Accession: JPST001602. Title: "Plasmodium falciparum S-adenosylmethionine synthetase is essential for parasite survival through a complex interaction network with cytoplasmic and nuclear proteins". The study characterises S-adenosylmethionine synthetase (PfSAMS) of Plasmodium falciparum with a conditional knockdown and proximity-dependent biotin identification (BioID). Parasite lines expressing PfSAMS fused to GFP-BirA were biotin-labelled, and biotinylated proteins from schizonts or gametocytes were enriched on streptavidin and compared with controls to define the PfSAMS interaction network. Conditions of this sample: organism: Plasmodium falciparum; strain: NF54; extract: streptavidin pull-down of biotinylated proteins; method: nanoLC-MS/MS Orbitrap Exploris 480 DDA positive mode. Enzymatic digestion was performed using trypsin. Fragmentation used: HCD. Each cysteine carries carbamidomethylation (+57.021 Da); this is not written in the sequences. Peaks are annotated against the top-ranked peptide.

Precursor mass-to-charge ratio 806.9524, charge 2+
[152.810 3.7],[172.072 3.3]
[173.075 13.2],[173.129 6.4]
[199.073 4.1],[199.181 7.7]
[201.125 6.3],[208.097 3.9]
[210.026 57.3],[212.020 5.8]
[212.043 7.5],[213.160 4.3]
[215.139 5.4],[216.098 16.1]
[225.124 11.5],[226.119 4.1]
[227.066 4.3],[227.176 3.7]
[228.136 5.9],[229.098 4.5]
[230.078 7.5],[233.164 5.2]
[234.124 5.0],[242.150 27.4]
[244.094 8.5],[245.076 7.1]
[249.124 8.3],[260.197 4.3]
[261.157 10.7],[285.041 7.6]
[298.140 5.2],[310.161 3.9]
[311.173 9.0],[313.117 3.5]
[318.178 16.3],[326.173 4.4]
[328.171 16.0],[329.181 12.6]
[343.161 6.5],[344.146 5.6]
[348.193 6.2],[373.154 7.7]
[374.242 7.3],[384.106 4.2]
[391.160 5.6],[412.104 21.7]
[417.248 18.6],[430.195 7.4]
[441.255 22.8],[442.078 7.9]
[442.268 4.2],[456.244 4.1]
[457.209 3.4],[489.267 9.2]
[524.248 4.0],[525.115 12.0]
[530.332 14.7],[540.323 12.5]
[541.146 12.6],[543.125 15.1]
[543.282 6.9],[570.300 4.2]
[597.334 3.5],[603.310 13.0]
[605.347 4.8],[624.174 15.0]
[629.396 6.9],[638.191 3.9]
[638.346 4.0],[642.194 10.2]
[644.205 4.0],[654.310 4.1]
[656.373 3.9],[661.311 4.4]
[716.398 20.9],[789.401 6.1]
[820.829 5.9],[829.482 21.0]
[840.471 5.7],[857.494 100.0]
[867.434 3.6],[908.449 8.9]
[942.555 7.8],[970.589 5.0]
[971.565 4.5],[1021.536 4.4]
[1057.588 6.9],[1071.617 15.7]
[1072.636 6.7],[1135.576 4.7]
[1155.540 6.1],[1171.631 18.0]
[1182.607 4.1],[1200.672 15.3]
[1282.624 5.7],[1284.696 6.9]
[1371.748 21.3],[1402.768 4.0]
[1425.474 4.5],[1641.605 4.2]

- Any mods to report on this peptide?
  No, nothing to report.

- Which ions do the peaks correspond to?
  - b2, 242.150
- y12, 1371.748
- y7, 829.482
- y6, 716.398
- y10, 1171.631
- y5, 603.310
- b3, 329.181
- b2-NH3, 225.124
- y4, 489.267
- b3-H2O, 311.173
- y8, 942.555
- internal SLND, 430.195
- y3, 374.242
- y9, 1057.588
- internal LND, 343.161
- y2, 260.197
- b4, 442.268
- b6-NH3, 654.310
- internal LNDI, 456.244

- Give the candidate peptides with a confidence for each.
  - LQSLNDIILNDNIK (confident, 99%)

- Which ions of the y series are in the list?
  y2, y3, y4, y5, y6, y7, y8, y9, y10 and y12.

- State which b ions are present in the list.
  b2, b3 and b4.